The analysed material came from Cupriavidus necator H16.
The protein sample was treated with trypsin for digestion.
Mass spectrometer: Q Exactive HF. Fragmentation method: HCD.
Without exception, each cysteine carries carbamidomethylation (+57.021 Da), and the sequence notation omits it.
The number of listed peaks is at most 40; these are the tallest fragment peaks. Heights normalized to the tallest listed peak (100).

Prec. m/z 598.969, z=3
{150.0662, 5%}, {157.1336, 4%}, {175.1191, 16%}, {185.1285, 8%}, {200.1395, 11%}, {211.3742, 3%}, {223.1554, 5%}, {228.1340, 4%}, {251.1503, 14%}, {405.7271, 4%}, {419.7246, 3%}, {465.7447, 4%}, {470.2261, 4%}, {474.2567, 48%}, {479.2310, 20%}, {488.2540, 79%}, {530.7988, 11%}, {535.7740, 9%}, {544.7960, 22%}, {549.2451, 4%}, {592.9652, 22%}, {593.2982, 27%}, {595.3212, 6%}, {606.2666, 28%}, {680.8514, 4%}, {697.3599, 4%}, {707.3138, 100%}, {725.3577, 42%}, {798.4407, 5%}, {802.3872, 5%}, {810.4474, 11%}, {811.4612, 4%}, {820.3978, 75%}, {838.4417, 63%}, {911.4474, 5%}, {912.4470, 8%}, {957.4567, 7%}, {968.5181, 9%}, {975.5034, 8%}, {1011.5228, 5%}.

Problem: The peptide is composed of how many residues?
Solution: Residues: 16.

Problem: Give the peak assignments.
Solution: 175.1191: y1 +R; 549.2451: y4 +NME; 606.2666: y5 +G; 707.3138: y6 +T; 820.3978: y7 +L; 957.4567: y8 +H; 479.2310: y8²⁺; 535.7740: y9²⁺ +L; 725.3577: b7; 838.4417: b8 +L; 419.7246: b8²⁺; 975.5034: b9 +H; 488.2540: b9²⁺; 544.7960: b10²⁺ +L; 595.3212: b11²⁺ +T; 680.8514: b13²⁺ +GN; 802.3872: y7-H2O; 470.2261: y8-H2O²⁺; 697.3599: a7; 810.4474: a8; 592.9652: parent-H2O³⁺; 593.2982: parent-NH3³⁺; 223.1554: internal LH-CO; 251.1503: internal LH

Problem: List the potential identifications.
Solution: GPGREVELHLTGNMER
Conf.: 99%
Alternatives: none

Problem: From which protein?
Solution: Copper resistance protein A, multi-copper oxidase (copA, Q0JZ57), residues 497 to 512.

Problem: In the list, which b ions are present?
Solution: b7, b8, b9, b10, b11 and b13.

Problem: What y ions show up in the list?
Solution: y1, y4, y5, y6, y7, y8 and y9.